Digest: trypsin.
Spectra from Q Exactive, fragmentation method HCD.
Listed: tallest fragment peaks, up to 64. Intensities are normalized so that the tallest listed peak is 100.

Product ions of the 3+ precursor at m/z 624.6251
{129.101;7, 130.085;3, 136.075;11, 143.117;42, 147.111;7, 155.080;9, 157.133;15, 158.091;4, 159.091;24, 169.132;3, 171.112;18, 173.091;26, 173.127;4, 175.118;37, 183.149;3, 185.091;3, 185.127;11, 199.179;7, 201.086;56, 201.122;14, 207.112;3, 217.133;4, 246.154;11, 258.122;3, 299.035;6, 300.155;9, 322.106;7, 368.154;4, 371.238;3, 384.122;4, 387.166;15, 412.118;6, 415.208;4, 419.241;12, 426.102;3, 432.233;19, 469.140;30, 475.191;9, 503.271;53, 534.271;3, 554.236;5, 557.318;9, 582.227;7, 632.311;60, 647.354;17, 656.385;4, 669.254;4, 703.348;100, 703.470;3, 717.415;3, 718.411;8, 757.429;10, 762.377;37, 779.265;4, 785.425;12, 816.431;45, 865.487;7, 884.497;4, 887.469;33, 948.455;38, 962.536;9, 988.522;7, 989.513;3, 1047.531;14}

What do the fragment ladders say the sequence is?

The 3+ precursor ion, m/z 624.6251, has neutral mass 1870.853 Da.

Take water plus a proton (19.018) as the start and read the y series from the C-terminus:
y1 175.118: +156.100 = R
y2 246.154: +71.036 = A
y3 432.233: +186.079 = W
y4 503.271: +71.038 = A
y5 632.311: +129.040 = E
y6 703.348: +71.037 = A
y7 816.431: +113.083 = L/I
y8 887.469: +71.038 = A
y9 988.522: +101.053 = T
Step from the final y ion to the whole peptide (MH+): 883.34 = a stretch of undetermined residues

The b series is read from the N-terminus and starts from a proton (1.007):
b2 171.112: +170.105 = possibly A + V, or G + L/I
b3 322.106: +150.994 = C(+47.98)
b4 469.140: +147.034 = M(+15.99)
b5 582.227: +113.087 = L/I
b6 669.254: +87.027 = S

Joining the ladders at b 669.254 and y 988.522: 215.09 = possibly N + T, or Q + S

Partial sequence: {170.105}C[+47.9847]M[+15.9949]LS{215.09}TALAEAWAR. I and L are not distinguished.

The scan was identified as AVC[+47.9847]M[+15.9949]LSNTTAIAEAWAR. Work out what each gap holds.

The gap of 170.105 is AV, calculated 170.106.
The gap of 215.09 is NT, calculated 215.091.
The peptide's calculated mass is 1870.855 Da.

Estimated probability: 90%
Marked peaks:
mz,ion
175.118,y1+
246.154,y2+
432.233,y3+
503.271,y4+
632.311,y5+
703.348,y6+
816.431,y7+
887.469,y8+
988.522,y9+
171.112,b2+
322.106,b3+
469.140,b4+
582.227,b5+
669.254,b6+
158.091,y1-NH3+
415.208,y3-NH3+
143.117,a2+
155.080,internal TA-H2O
157.133,internal AI-CO
173.091,internal TA
173.127,internal LS-CO
185.127,internal AI
201.086,internal AE
201.122,internal LS
258.122,internal AW
299.035,internal C[+47.9847]M[+15.9949]
387.166,internal EAW
412.118,internal C[+47.9847]M[+15.9949]L
159.091,Imm-W